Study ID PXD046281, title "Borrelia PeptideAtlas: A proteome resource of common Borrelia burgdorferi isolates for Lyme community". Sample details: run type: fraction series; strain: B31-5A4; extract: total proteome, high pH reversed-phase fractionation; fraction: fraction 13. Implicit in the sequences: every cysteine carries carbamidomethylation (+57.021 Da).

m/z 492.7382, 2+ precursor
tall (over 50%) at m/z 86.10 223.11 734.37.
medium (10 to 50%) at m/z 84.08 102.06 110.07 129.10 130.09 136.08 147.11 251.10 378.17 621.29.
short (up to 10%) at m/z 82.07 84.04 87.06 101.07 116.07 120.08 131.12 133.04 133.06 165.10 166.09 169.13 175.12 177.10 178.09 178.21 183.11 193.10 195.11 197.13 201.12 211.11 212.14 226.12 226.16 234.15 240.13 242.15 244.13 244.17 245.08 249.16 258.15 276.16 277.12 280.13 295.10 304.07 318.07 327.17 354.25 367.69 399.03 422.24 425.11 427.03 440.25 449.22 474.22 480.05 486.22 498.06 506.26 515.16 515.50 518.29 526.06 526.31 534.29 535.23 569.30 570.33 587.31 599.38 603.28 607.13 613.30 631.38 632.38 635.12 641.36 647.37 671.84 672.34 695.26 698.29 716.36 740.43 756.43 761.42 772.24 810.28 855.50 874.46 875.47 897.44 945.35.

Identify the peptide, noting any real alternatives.
1. SYLN[+0.9840]MLN[+0.9840]K (secure, 99%)

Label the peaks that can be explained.
  84.08 immonium K-NH3
  86.10 immonium L/I
  129.10 y1-H2O
  130.09 y1-NH3
  136.08 immonium Y
  147.11 y1
  223.11 a2
  244.13 y2-H2O
  251.10 b2
  367.69 y6 2+
  449.22 y7 2+
  506.26 y4
  621.29 y5
  734.37 y6
  897.44 y7